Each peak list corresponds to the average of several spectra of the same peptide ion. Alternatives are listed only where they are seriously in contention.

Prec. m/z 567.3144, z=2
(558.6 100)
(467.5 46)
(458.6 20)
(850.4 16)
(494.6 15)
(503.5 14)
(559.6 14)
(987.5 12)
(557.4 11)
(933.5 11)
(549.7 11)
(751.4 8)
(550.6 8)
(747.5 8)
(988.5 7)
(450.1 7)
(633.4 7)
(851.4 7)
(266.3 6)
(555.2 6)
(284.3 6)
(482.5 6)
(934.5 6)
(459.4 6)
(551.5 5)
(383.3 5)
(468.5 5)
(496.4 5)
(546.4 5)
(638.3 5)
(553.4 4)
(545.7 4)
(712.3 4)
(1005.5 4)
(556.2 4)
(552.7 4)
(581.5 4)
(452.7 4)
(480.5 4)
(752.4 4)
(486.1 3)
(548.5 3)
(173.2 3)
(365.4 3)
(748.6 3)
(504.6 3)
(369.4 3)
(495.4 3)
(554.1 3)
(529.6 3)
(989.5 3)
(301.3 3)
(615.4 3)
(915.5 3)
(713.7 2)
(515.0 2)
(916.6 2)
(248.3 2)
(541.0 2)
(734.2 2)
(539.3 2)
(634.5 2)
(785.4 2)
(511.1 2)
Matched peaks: 284.3: y2 +HK, 383.3: y3 +V, 496.4: y4 +I, 633.4: y5 +H, 747.5: y6 +N, 933.5: y7 +W, 467.5: y7^2, 638.3: b5, 751.4: b6 +I, 850.4: b7 +V, 987.5: b8 +H, 494.6: b8^2, 615.4: y5-H2O, 915.5: y7-H2O, 173.2: a2, 558.6: parent-H2O^2, 634.5: y5 iso1, 748.6: y6 iso1, 752.4: b6 iso1, 851.4: b7 iso1, 934.5: y7 iso1, 988.5: b8 iso1
Proposed peptides: {"SIWNHIVHK": "99%"}
Modified residues: none | Molecular formula: C53H80N16O12 | Calculated mass: 1132.6142 Da | Explained intensity: 57% | Bond coverage: 7 of 8 | Taxon: Rattus norvegicus | Order not fixed by the main ion series: S1-I2

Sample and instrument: Sample organism: Rattus norvegicus. Fragmentation technique: CID. Fragment masses are of low resolution, good to about 0.5 m/z.